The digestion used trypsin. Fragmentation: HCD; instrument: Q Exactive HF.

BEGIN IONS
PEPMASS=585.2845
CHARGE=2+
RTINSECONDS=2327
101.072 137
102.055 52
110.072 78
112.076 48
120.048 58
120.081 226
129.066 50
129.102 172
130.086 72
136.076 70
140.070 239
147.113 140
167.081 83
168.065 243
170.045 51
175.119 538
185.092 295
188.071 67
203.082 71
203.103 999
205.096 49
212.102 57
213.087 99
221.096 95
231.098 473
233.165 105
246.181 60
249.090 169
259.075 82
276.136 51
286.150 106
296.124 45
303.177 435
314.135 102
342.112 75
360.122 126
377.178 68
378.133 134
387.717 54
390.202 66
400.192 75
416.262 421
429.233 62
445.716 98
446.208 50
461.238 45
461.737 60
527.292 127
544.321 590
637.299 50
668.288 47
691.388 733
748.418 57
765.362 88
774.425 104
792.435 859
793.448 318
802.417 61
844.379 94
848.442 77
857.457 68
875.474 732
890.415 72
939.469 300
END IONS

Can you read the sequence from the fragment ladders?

Precursor (2+) at m/z 585.2845: neutral mass 1168.554 Da.

Start at 19.018 (water plus a proton) and follow the y series from the C-terminus:
y1 175.119: +156.101 = R
y2 303.177: +128.058 = Q
y3 416.262: +113.085 = L/I
y4 544.321: +128.059 = Q
y5 691.388: +147.067 = F
y6 792.435: +101.047 = T
y7 939.469: +147.034 = M(+15.99)
What remains between the final y ion and the whole peptide (MH+)? 230.09 = possibly E + T, or M + V (order not shown)

b series from the N-terminal end, starting value H+ (1.007):
b2 231.098: +230.091 = possibly E + T, or M + V (order not shown)
b3 378.133: +147.035 = M(+15.99)

Reading, N- to C-terminus: (230.091 Da)M[Oxidation]TFQLQR (unresolved stretches are given as masses). Any L could be I.

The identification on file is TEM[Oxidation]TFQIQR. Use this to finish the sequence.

230.091: TE, 230.090 by calculation
The peptide's calculated mass is 1168.555 Da.

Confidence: 99%
Fragment assignments:
101.072 imm Q
102.055 imm E
120.081 imm F
175.119 y1
203.103 a2
213.087 b2-H2O
221.096 M[Oxidation]T-CO internal
231.098 b2
249.090 M[Oxidation]T internal
276.136 FQ internal
286.150 y2-NH3
303.177 y2
314.135 b3-CH4SO
360.122 b3-H2O
378.133 b3
387.717 y6-H2O²⁺
416.262 y3
461.238 y7-H2O²⁺
527.292 y4-NH3
544.321 y4
691.388 y5
774.425 y6-H2O
792.435 y6
875.474 y7-CH4SO
939.469 y7